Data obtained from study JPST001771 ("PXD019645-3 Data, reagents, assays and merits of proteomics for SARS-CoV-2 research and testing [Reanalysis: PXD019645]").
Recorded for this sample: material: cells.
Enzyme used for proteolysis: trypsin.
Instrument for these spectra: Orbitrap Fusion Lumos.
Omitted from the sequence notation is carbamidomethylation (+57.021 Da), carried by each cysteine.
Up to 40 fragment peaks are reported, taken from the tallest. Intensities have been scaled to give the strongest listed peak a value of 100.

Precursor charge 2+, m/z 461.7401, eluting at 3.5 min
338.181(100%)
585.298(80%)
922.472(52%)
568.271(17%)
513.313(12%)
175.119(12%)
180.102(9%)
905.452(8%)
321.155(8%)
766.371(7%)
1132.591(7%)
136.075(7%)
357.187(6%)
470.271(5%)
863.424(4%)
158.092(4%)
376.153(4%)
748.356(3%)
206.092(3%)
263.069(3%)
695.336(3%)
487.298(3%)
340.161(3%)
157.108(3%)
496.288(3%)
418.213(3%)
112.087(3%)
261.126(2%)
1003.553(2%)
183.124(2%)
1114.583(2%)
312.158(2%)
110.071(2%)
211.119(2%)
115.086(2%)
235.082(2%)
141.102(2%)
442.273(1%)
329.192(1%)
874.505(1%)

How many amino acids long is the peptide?
A total of 7 residues.

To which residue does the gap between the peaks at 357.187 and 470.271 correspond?
The two peaks differ by 113.084; this matches leucine or isoleucine (L/I), residue mass 113.084.

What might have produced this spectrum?
RAELDYR
Assignment confidence: 0.99

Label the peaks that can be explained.
175.12 y1+, 338.18 y2+, 695.34 y5+, 766.37 y6+, 357.19 b3+, 470.27 b4+, 585.30 b5+, 748.36 b6+, 157.11 y1-H2O+, 158.09 y1-NH3+, 321.16 y2-NH3+, 211.12 b2-NH3+, 340.16 b3-NH3+, 568.27 b5-NH3+, 329.19 a3+, 442.27 a4+, 922.47 precursor+, 112.09 imm(R-NH3), 136.08 imm(Y)

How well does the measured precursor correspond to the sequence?
The deviation from the calculated m/z of 461.7407 is -1.3 ppm.